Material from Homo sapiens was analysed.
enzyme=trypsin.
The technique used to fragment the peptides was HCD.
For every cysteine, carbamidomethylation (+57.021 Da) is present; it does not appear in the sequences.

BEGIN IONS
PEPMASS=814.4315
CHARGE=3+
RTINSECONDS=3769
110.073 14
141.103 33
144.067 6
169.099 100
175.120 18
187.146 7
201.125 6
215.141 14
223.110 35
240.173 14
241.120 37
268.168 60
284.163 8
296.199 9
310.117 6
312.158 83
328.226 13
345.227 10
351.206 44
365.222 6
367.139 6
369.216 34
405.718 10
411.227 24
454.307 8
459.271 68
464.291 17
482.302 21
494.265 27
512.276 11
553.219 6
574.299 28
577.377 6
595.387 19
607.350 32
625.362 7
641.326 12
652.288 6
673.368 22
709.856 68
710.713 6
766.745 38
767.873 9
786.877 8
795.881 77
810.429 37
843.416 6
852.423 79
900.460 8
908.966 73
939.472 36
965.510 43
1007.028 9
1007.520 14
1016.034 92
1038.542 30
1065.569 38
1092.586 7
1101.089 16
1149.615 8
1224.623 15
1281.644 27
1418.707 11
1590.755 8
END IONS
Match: [Acetyl]-TPAVTLLLGDHGWVEHVDNGIR [very strong, 99%]
Modified residues: acetylation on the N-terminus; Elemental formula: C109H169N31O33; Calculated mass: 2440.2499 Da; Precursor mass error: +9.3 ppm; Explained intensity: 92%; Backbone bonds with an ion: 19 of 21; Source protein: tRNA wybutosine-synthesizing protein 2 homolog (TRMT12, Q53H54); Location: 186-207; Neutral mass: 2440.273 Da
Marked peaks: 169.099 = internal-PA | 1016.034 = y18²⁺ | 312.158 = b3 | 852.423 = y15²⁺ | 795.881 = y14²⁺ | 908.966 = y16²⁺ | 459.271 = y4 | 709.856 = y12²⁺ | 268.168 = internal-PAV | 965.510 = y17²⁺ | 766.745 = y21³⁺ | 1065.569 = y19²⁺ | 810.429 = y7 | 241.120 = b2 | 939.472 = y8 | 223.110 = b2-H2O | 369.216 = internal-PAVT | 141.103 = internal-PA-CO | 607.350 = b6-H2O | 1038.542 = y9 | 574.299 = y5 | 494.265 = b5-H2O | 1281.644 = y11 | 411.227 = b4 | 673.368 = y6 | 482.302 = internal-PAVTL | 595.387 = internal-PAVTLL | 175.120 = y1 | 1101.089 = y20²⁺ | 1224.623 = y10 | 215.141 = internal-TL | 110.073 = immonium H | 1007.520 = y18-NH3²⁺ | 328.226 = internal-TLL | 641.326 = y11²⁺ | 1418.707 = y12 | 512.276 = b5 | 405.718 = y7²⁺ | 345.227 = y3 | 1007.028 = y18-H2O²⁺ | 1590.755 = y14 | 1149.615 = y21²⁺ | 900.460 = y16-NH3²⁺ | 786.877 = y14-H2O²⁺ | 284.163 = a3 | 625.362 = b6 | 187.146 = internal-TL-CO | 710.713 = y19³⁺ | 843.416 = y15-H2O²⁺ | 310.117 = internal-GDH | 201.125 = internal-VT | 144.067 = b1 | 367.139 = internal-GDHG